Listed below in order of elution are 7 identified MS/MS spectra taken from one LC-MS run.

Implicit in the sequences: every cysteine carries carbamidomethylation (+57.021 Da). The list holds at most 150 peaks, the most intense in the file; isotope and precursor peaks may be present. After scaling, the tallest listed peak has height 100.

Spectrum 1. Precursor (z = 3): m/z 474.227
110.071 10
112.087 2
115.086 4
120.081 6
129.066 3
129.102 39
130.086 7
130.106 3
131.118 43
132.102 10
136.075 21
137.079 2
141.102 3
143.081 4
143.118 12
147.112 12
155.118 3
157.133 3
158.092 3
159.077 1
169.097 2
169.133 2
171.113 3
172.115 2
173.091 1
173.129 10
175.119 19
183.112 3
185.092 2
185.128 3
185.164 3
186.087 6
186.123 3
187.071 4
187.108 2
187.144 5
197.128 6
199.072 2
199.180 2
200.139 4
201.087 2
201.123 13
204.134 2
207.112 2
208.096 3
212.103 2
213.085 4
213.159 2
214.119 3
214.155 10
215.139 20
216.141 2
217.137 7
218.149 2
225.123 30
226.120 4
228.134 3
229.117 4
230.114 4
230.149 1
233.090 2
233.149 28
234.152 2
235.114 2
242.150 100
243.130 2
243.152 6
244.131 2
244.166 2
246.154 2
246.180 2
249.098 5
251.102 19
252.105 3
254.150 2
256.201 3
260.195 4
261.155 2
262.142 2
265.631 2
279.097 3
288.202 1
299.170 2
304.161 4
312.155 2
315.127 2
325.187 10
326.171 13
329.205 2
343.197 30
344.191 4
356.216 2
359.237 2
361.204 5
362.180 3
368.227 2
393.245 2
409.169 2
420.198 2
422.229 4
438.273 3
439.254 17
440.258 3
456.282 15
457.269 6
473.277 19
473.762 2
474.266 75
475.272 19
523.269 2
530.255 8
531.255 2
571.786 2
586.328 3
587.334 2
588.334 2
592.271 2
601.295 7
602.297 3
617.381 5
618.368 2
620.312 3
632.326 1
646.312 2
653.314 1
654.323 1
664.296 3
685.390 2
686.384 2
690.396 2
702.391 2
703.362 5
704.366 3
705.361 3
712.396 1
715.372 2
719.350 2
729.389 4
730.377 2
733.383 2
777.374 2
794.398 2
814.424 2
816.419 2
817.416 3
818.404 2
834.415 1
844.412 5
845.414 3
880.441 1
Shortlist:
1. DYANIDKAPEER (90%)
Peak annotations: 136.075 [imm(Y)], 175.119 [y1], 251.102 [a2], 530.255 [y4], 601.295 [y5], 844.412 [y7], 729.389 [y6], 304.161 [y2], 158.092 [y1-NH3], 252.105 [a2 isotope], 279.097 [b2], 602.297 [y5 isotope], 845.414 [y7 isotope], 531.255 [y4 isotope], 265.631 [y4++], 137.079 [imm(Y) isotope], 112.087 [imm(R-NH3)]

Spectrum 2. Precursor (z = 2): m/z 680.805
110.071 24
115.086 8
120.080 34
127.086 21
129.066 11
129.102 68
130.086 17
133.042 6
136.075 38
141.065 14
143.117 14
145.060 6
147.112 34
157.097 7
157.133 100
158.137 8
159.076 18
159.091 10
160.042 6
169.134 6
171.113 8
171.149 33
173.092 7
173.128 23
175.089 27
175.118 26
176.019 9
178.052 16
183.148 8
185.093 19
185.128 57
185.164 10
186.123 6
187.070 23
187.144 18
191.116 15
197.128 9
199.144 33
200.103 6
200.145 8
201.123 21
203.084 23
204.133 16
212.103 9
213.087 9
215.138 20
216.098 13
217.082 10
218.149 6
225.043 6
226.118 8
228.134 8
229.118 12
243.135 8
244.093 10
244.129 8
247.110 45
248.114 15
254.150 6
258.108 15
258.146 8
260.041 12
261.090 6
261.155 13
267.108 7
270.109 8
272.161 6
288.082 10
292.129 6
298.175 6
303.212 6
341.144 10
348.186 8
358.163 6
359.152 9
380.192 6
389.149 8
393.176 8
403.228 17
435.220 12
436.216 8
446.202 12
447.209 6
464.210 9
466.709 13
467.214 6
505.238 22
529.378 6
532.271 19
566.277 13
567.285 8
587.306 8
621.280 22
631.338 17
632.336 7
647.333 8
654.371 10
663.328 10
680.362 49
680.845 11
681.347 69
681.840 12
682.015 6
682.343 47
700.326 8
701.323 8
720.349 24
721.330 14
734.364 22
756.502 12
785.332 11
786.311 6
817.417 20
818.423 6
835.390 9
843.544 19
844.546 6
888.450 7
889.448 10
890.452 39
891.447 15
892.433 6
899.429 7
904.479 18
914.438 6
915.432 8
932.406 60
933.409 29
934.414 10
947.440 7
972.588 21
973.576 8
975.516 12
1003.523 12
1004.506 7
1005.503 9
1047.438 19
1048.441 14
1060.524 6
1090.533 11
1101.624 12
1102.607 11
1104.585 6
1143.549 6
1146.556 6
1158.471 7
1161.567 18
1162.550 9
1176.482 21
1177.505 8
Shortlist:
1. ADNGDAWVEAQGK (90%)
Peak annotations: 129.102 [y1-H2O], 147.112 [y1], 187.070 [b2], 817.417 [y7], 532.271 [y5], 159.076 [a2], 403.228 [y4], 130.086 [y1-NH3], 631.338 [y6], 204.133 [y2], 159.091 [imm(W)], 436.216 [y8-NH3++], 632.336 [y6 isotope], 888.450 [y8], 186.123 [y2-H2O], 818.423 [y7 isotope]
Likely co-fragmented peptide: ALEDPNSEWGDK (2+, m/z 680.80): 185.128 [b2], 505.238 [y4], 932.406 [y8], 1047.438 [y9], 1176.482 [y10]

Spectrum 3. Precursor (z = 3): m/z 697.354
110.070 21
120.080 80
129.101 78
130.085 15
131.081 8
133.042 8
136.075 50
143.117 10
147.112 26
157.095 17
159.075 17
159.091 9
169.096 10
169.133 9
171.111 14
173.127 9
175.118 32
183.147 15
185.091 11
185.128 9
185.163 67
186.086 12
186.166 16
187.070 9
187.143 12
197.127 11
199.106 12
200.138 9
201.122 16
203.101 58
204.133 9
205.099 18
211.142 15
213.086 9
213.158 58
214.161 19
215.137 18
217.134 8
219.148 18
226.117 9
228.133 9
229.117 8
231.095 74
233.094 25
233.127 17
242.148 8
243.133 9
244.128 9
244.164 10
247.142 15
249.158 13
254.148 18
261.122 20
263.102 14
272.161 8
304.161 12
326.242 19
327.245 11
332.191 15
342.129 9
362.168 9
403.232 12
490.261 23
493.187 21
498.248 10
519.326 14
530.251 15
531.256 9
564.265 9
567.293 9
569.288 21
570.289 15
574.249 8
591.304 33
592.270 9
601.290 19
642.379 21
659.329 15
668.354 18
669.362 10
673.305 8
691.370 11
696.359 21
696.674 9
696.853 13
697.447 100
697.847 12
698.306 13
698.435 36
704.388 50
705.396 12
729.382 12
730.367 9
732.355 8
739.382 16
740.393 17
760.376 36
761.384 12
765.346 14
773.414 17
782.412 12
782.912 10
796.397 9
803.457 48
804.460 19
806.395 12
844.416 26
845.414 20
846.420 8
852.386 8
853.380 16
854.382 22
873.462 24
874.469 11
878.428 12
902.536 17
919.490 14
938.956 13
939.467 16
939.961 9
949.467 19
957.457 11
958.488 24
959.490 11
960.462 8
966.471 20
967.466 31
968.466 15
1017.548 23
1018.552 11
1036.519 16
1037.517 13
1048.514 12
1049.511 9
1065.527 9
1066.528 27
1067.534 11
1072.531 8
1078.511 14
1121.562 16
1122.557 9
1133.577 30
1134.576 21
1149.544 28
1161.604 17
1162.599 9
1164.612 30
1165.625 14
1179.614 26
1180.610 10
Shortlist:
1. SAQQTDVNLPYITADATGPK (90%)
Peak annotations: 129.101 [y1-H2O], 136.075 [imm(Y)], 760.376 [y8], 1133.577 [y11], 147.112 [y1], 873.462 [y9], 1134.576 [y11 isotope], 966.471 [y18++], 159.075 [b2], 1036.519 [y10], 130.085 [y1-NH3], 659.329 [y7], 1037.517 [y10 isotope], 761.384 [y8 isotope], 957.457 [b9], 874.469 [y9 isotope], 244.164 [y2], 567.293 [y11++], 228.133 [y5-H2O++], 131.081 [a2]

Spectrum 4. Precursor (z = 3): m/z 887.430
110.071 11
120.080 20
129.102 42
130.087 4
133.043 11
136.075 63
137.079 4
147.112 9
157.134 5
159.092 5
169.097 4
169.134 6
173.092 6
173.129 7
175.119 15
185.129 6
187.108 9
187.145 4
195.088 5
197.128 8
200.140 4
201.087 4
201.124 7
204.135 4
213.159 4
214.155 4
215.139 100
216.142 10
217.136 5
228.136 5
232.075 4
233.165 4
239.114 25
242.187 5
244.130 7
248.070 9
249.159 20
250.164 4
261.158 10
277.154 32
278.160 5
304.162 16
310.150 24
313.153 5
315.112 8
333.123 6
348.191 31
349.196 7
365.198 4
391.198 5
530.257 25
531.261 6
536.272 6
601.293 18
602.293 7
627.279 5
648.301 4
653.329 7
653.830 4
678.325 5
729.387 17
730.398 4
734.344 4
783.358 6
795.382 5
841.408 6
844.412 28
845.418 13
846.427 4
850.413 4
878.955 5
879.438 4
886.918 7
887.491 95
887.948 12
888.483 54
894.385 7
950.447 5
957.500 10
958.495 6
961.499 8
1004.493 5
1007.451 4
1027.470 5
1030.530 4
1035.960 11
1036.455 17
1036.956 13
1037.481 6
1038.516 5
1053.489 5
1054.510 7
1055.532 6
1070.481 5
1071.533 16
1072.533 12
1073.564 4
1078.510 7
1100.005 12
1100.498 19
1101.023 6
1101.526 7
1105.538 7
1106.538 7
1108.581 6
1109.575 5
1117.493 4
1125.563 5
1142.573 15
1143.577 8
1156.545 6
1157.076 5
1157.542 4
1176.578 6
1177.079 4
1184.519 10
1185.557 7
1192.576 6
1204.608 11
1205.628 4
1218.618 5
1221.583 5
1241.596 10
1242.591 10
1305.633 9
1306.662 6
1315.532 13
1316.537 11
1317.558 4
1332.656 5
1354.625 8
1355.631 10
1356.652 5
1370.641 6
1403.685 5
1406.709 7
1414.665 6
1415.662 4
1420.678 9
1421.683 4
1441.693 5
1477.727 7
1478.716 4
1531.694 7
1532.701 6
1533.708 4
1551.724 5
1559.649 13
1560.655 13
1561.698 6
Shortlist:
1. YLALKGDAEFMDYANIDKAPEER selected as M+1 (99%)
Peak annotations: 136.075 [imm(Y)], 277.154 [b2], 348.191 [b3], 844.412 [y7], 530.257 [y4], 249.159 [a2], 120.080 [imm(F)], 1100.498 [y19++ isotope], 601.293 [y5], 729.387 [y6], 1036.455 [y18++ isotope], 1071.533 [y9], 304.162 [y2], 175.119 [y1], 1142.573 [y10], 845.418 [y7 isotope], 1036.956 [y18++ 2nd isotope], 1072.533 [y9 isotope], 1100.005 [y19++], 1035.960 [y18++], 957.500 [y8], 1355.631 [b12 isotope], 1305.633 [y11], 1420.678 [y12], 1143.577 [y10 isotope], 1354.625 [b12], 961.499 [b9], 1054.510 [y9-NH3], 602.293 [y5 isotope], 349.196 [b3 isotope], 653.329 [y11++], 1105.538 [b20-NH3++], 1156.545 [y20++], 536.272 [y9++], 531.261 [y4 isotope], 1108.581 [b10], 958.495 [y8 isotope], 1109.575 [b10 isotope], 1551.724 [y13], 278.160 [b2 isotope], 1125.563 [y10-NH3], 1221.583 [b11-H2O], 846.427 [y7 2nd isotope], 250.164 [a2 isotope], 1421.683 [y12 isotope], 1007.451 [y17++], 137.079 [imm(Y) isotope], 365.198 [y6++], 653.830 [y11++ isotope]

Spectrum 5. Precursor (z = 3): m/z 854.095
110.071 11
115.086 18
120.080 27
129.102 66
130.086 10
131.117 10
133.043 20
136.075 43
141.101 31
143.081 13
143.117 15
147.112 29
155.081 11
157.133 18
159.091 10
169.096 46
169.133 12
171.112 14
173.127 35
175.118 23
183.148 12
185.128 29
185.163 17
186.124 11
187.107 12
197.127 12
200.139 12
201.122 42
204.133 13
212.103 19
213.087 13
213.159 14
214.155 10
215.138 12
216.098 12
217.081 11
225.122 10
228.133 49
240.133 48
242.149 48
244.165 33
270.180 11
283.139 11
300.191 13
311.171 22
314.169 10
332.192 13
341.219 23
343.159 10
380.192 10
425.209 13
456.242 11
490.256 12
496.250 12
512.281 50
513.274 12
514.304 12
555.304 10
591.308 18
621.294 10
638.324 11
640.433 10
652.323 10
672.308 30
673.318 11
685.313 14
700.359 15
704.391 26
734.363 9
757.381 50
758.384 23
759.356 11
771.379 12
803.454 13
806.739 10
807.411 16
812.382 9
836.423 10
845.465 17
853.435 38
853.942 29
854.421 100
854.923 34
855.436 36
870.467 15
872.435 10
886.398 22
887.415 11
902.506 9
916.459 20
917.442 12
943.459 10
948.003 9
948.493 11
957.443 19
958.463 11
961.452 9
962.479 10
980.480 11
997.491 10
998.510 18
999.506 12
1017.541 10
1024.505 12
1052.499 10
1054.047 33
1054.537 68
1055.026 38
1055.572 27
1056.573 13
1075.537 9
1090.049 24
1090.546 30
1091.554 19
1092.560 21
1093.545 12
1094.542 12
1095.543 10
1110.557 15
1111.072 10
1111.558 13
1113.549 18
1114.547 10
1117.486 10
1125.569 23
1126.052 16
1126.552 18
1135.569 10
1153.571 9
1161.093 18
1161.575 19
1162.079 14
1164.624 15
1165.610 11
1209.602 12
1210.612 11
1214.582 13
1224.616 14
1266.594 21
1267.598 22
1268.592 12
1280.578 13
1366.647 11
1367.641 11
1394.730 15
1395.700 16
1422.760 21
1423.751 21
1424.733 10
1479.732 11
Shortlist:
1. AAPAAGGAAAAEEKTEFDVVLTSAGAGK (99%)
Peak annotations: 129.102 [y1-H2O], 240.133 [b3], 1090.546 [y23++ isotope], 147.112 [y1], 120.080 [imm(F)], 704.391 [y8], 1090.049 [y23++], 1125.569 [y24++], 311.171 [b4], 1161.093 [y25++], 591.308 [y7], 115.086 [a2], 1164.624 [y12], 1394.730 [y14], 332.192 [y4], 143.081 [b2], 204.133 [y2], 803.454 [y9], 490.256 [y6], 216.098 [SAG internal], 187.107 [y2-NH3], 1209.602 [y26++], 1024.505 [y21-NH3++], 496.250 [b7], 186.124 [y2-H2O], 638.324 [b9], 343.159 [AAAE internal], 1017.541 [y11], 130.086 [y1-NH3], 806.739 [y26+++], 314.169 [DVV internal], 997.491 [y20++]

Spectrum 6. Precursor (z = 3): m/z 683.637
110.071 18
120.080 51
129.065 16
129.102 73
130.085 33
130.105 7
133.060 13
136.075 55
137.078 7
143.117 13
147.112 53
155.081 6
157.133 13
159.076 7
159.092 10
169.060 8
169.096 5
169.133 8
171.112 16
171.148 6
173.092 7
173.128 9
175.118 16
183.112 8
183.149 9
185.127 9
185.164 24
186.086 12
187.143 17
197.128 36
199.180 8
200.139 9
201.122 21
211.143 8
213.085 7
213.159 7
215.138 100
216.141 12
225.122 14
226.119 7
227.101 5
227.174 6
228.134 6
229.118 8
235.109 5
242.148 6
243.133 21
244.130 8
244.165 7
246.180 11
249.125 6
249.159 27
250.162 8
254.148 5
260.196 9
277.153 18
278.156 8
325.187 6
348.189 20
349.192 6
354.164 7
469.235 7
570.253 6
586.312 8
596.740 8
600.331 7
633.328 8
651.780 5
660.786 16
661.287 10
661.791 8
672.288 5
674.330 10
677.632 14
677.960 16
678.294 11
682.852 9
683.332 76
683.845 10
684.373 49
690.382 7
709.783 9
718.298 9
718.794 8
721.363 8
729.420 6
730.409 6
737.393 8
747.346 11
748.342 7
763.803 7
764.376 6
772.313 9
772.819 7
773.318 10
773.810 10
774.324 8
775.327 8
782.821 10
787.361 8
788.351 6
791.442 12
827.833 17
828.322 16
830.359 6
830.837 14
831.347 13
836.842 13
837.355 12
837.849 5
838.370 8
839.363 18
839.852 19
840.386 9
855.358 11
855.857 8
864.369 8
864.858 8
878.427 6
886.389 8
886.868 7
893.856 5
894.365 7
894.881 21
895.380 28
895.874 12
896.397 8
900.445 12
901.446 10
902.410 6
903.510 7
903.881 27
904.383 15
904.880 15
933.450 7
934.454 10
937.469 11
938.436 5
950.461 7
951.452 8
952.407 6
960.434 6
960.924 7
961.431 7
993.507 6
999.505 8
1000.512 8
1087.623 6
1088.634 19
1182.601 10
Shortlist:
1. EIELEDKFENMGAQMVK plus a calcium ion in place of two protons (+37.947 Da), site not determined (90%)
Peak annotations: 215.138 [a2], 129.102 [y1-H2O], 147.112 [y1], 120.080 [imm(F)], 130.085 [y1-NH3], 895.380 [y15-NH3++], 903.881 [y15++], 243.133 [b2], 894.881 [y15-H2O++], 839.363 [y14++], 827.833 [b14-H2O++], 828.322 [b14-NH3++], 660.786 [y11++], 904.383 [y15++ isotope], 904.880 [y15++ 2nd isotope], 677.632 [prec-H2O+++], 225.122 [b2-H2O], 836.842 [b14++], 895.874 [y15-NH3++ isotope], 216.141 [a2 isotope], 747.346 [y7-NH3], 246.180 [y2], 773.810 [y13-H2O++], 782.821 [y13++], 661.287 [y11++ isotope], 718.298 [y12++], 840.386 [b7-NH3], 709.783 [y12-NH3++], 633.328 [y6], 596.740 [y10++], 718.794 [y12++ isotope], 661.791 [y11++ 2nd isotope], 354.164 [b3-H2O], 130.105 [y1-H2O isotope], 763.803 [b13-H2O++], 878.427 [y8], 830.359 [y14-H2O++], 764.376 [y7], 960.434 [y16++], 651.780 [y11-H2O++]

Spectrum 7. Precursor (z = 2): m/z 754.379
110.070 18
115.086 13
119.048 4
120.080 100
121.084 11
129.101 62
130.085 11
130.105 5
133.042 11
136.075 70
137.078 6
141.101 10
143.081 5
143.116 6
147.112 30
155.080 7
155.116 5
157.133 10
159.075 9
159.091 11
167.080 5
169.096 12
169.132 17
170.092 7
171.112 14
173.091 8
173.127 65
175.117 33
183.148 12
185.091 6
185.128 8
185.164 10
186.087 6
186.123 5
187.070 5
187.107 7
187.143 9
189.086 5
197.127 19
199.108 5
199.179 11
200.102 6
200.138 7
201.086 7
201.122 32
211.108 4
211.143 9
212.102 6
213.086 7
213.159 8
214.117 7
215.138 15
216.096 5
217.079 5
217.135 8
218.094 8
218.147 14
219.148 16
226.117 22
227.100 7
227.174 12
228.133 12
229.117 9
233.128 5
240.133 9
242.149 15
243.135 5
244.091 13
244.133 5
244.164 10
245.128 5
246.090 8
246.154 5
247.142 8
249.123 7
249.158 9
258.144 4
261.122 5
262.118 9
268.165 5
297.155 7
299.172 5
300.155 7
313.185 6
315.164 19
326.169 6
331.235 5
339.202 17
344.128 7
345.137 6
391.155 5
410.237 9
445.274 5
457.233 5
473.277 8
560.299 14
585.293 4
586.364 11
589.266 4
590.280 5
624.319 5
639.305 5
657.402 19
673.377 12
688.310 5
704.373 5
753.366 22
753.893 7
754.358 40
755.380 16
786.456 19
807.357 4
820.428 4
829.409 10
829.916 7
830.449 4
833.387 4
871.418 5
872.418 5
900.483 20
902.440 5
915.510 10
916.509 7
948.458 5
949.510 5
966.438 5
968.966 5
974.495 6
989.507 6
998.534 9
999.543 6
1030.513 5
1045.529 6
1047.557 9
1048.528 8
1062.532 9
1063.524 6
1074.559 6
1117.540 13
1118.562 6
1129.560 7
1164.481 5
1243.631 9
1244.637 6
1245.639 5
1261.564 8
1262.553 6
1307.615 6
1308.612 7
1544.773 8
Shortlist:
1. TVNMM(+15.99)ELIN(+0.98)NIAK (90%)
2. TVNM(+15.99)MELIN(+0.98)NIAK (5%)
The site of the modification is ambiguous.
Peak annotations (top candidate): 173.127 [a2], 129.101 [y1-H2O], 201.122 [b2], 147.112 [y1], 786.456 [y7], 315.164 [b3], 560.299 [y5], 218.147 [y2], 673.377 [y6], 130.085 [y1-NH3], 915.510 [y8], 1062.532 [y9], 1243.631 [y11-CH4SO], 297.155 [b3-H2O], 916.509 [y8 isotope], 200.138 [y2-H2O], 1308.612 [y11 isotope], 1045.529 [y9-NH3], 1244.637 [y11-CH4SO isotope], 1307.615 [y11], 445.274 [y4], 130.105 [y1-H2O isotope], 1245.639 [y11-CH4SO 2nd isotope], 948.458 [b8], 331.235 [y3]

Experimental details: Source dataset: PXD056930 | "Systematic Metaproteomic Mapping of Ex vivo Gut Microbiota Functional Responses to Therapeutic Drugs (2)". The study tests how 312 therapeutic compounds affect the metaproteomes of six ex vivo cultured human gut microbiota, looking at functional redundancy and antimicrobial resistance proteins. This deposit holds two label-free runs from the drug-screen plates. Experimental condition: organism: human gut metagenome; material: feces (ex vivo cultured gut microbiota). Protease: trypsin. Setup: Orbitrap Exploris 480, HCD.